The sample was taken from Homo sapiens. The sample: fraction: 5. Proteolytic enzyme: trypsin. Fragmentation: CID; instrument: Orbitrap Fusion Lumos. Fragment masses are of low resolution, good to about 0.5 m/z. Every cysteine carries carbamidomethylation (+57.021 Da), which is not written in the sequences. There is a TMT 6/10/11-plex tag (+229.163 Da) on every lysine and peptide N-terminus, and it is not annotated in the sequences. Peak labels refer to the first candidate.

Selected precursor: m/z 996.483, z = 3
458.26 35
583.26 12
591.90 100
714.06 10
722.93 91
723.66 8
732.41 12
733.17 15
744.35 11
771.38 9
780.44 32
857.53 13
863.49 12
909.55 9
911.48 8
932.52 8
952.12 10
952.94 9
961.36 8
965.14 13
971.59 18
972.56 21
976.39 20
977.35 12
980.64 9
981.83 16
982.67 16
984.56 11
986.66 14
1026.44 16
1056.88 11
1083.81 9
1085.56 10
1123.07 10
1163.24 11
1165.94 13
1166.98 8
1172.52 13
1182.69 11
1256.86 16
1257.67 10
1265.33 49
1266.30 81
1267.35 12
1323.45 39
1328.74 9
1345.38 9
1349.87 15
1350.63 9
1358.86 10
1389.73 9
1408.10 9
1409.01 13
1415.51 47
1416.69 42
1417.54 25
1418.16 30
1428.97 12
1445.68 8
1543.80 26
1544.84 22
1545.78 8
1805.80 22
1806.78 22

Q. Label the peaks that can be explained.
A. 732.41 is y7 | 863.49 is y8 +M | 1026.44 is y9 +Y | 1182.69 is y10 +R | 591.90 is y10²⁺ | 722.93 is y12²⁺ +FD | 780.44 is y13²⁺ +D | 1165.94 is y20²⁺ | 1323.45 is y23²⁺ +DAQ | 458.26 is b2 +LD | 744.35 is b5 +AQS | 857.53 is b6 +L | 971.59 is b7 +N | 1543.80 is b12 | 1805.80 is b14 +FD | 981.83 is b15²⁺ +R | 1172.52 is b18²⁺ +YMS | 1358.86 is b22²⁺ | 972.56 is b15-H2O²⁺ | 1163.24 is b18-H2O²⁺ | 1544.84 is b12 13C | 1806.78 is b14 13C

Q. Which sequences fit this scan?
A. LDAQSLNLSQEDFDRYMSGQTSPR
Probability: 99%

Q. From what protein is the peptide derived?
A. Rab5 GDP/GTP exchange factor (RABGEF1, Q9UJ41), residues 369 to 392.

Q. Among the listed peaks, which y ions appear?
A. y7, y8, y9, y10, y12, y13, y20 and y23.

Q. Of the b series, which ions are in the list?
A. b2, b5, b6, b7, b12, b14, b15, b18 and b22.

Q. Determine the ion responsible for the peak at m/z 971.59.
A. Ion b7 is the peak at m/z 971.59: the first 7 residues (LDAQSLN), charge 1+.